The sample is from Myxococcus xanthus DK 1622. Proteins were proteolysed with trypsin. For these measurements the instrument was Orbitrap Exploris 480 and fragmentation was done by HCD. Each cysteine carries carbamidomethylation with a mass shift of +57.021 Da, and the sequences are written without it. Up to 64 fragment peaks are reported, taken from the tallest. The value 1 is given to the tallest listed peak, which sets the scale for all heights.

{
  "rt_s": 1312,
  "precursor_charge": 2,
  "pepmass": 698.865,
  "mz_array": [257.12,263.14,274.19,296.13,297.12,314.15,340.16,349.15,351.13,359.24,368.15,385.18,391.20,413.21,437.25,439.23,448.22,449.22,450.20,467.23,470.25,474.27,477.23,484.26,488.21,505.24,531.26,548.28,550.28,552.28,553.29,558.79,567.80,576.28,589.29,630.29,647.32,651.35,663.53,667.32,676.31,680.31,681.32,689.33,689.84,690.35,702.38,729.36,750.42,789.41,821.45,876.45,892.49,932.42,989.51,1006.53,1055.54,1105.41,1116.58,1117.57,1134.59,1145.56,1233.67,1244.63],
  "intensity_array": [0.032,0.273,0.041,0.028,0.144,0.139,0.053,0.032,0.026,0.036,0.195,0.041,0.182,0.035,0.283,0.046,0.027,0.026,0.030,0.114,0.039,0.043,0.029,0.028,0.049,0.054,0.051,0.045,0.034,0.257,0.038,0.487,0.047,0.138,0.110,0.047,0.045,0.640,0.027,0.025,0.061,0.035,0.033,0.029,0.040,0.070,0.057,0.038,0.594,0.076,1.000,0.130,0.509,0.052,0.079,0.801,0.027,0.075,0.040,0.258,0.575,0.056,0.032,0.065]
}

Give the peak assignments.
| m/z | ion |
|---|---|
| 274.19 | y2 +VR |
| 437.25 | y3 +Y |
| 552.28 | y4 +D |
| 651.35 | y5 +V |
| 750.42 | y6 +V |
| 821.45 | y7 +A |
| 892.49 | y8 +A |
| 1006.53 | y9 +N |
| 1134.59 | y10 +Q |
| 567.80 | y10++ |
| 1233.67 | y11 +V |
| 263.14 | b2 +YV |
| 391.20 | b3 +Q |
| 505.24 | b4 +N |
| 576.28 | b5 +A |
| 647.32 | b6 +A |
| 989.51 | y9-NH3 |
| 1116.58 | y10-H2O |
| 1117.57 | y10-NH3 |
| 558.79 | y10-H2O++ |
| 488.21 | b4-NH3 |
| 630.29 | b6-NH3 |
| 729.36 | b7-NH3 |
| 548.28 | a5 |
| 690.35 | parent-NH3++ |
| 257.12 | int(NAA) |
| 314.15 | int(QNA) |
| 385.18 | int(QNAA) |
| 413.21 | int(VQNA) |

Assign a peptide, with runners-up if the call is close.
YVQNAAVVDYVR, 0.99

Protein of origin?
Peptidase, M48 (Ste24 endopeptidase) family (MXAN_5933, Q1CZV3), residues 61 to 72.

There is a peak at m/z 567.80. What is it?
That's y10++ at m/z 567.80, in other words the last 10 residues (QNAAVVDYVR), charge 2+.

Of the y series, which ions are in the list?
y2, y3, y4, y5, y6, y7, y8, y9, y10 and y11.

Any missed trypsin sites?
No, none.